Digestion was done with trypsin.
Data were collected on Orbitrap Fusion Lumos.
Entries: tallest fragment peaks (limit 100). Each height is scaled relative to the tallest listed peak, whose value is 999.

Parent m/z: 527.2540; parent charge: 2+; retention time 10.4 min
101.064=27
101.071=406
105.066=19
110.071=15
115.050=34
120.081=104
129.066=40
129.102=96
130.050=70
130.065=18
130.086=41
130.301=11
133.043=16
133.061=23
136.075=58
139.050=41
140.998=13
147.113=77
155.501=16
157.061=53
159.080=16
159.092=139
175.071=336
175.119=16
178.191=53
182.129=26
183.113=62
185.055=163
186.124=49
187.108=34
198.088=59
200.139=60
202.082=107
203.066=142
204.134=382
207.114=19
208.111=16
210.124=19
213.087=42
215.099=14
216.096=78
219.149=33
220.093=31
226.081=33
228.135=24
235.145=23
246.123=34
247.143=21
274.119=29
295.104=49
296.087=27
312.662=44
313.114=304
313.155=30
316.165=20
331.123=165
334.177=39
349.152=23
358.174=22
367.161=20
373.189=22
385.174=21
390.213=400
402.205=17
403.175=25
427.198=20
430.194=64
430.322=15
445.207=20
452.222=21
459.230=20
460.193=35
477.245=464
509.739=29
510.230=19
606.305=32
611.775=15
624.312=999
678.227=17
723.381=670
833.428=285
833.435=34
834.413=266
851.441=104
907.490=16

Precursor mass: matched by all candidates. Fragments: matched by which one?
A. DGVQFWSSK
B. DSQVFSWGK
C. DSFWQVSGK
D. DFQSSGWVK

Option B. Series b and y, matched ions: 1 for A, 11 for B, 4 for C and 1 for D.

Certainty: 99%
Fragment ions: 101.071 imm(Q) | 120.081 imm(F) | 129.102 y1-H2O | 130.086 y1-NH3 | 147.113 y1 | 159.092 imm(W) | 175.071 a2 | 185.055 b2-H2O | 186.124 y2-H2O | 187.108 y2-NH3 | 198.088 SQ-H2O internal | 200.139 QV-CO internal | 203.066 b2 | 204.134 y2 | 216.096 SQ internal | 219.149 VF-CO internal | 228.135 QV internal | 246.123 SW-CO internal | 247.143 VF internal | 274.119 SW internal | 312.662 y5++ | 313.114 b3-H2O | 316.165 VFS-H2O internal | 331.123 b3 | 334.177 VFS internal | 373.189 y3-NH3 | 390.213 y3 | 430.194 b4 | 459.230 y4-H2O | 477.245 y4 | 606.305 y5-H2O | 624.312 y5 | 723.381 y6 | 833.428 y7-H2O | 834.413 y7-NH3 | 851.441 y7